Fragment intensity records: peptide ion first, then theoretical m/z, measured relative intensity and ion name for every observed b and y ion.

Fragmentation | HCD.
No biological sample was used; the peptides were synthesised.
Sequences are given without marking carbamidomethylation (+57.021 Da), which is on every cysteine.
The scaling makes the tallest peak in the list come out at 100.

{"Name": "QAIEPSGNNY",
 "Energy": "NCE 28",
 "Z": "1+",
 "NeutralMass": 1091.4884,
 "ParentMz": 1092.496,
 "peaks": [[200.103, 2.5, "b2"], [296.124, 2.9, "y2"], [313.187, 4.2, "b3"], [410.167, 1.0, "y3"], [442.230, 4.9, "b4"], [467.188, 4.4, "y4"], [539.282, 0.7, "b5"], [554.221, 2.1, "y5"], [626.314, 1.5, "b6"], [651.273, 100.0, "y6"], [683.336, 1.4, "b7"], [780.316, 12.2, "y7"], [797.379, 2.3, "b8"], [893.400, 3.4, "y8"], [911.422, 2.6, "b9"]]}

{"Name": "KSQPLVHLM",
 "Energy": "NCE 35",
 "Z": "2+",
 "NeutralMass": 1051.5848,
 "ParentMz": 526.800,
 "peaks": [[150.058, 15.4, "y1"], [216.134, 9.3, "b2"], [263.142, 28.5, "y2"], [277.668, 1.7, "b5^2"], [344.193, 15.1, "b3"], [355.207, 2.7, "y6^2"], [395.732, 100.0, "b7^2"], [400.201, 60.9, "y3"], [452.274, 14.3, "b8^2"], [499.270, 12.1, "y4"], [554.330, 6.0, "b5"], [612.354, 4.5, "y5"], [653.398, 75.3, "b6"], [709.407, 50.7, "y6"], [790.457, 40.3, "b7"], [903.541, 1.2, "b8"], [924.497, 17.1, "y8"]]}

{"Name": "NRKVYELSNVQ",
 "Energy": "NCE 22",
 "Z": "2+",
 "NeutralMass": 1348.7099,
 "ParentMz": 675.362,
 "peaks": [[147.076, 11.0, "y1"], [246.145, 4.6, "y2"], [360.188, 2.5, "y3"], [495.772, 1.7, "b8^2"], [498.315, 7.9, "b4"], [552.793, 23.5, "b9^2"], [560.304, 2.2, "y5"], [602.328, 100.0, "b10^2"], [661.378, 5.7, "b5"], [790.421, 6.8, "b6"], [852.410, 2.0, "y7"], [903.505, 12.1, "b7"], [990.537, 6.2, "b8"], [1104.580, 7.4, "b9"], [1203.648, 4.0, "b10"]]}

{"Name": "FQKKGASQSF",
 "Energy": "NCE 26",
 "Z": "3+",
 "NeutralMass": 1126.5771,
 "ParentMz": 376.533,
 "peaks": [[166.086, 100.0, "y1"], [253.118, 21.9, "y2"], [266.666, 0.7, "b4^2"], [276.134, 28.6, "b2"], [330.695, 1.4, "b6^2"], [374.211, 9.3, "b7^2"], [404.229, 1.3, "b3"], [438.240, 15.7, "b8^2"], [481.756, 11.3, "b9^2"], [490.762, 1.2, "y9^2"], [660.383, 2.3, "b6"], [747.415, 3.1, "b7"]]}

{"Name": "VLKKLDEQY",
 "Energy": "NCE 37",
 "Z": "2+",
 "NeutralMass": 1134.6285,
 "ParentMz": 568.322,
 "peaks": [[182.081, 100.0, "y1"], [213.160, 41.4, "b2"], [310.140, 14.6, "y2"], [341.255, 6.3, "b3"], [349.234, 6.9, "b6^2"], [413.755, 4.9, "b7^2"], [439.182, 4.0, "y3"], [462.245, 4.3, "y7^2"], [469.350, 9.5, "b4"], [477.785, 4.8, "b8^2"], [518.787, 7.4, "y8^2"], [554.209, 0.9, "y4"], [582.434, 14.3, "b5"], [667.293, 2.6, "y5"], [697.461, 11.3, "b6"], [795.388, 18.9, "y6"], [826.503, 10.1, "b7"], [923.483, 40.4, "y7"], [954.562, 4.9, "b8"], [1036.567, 9.5, "y8"]]}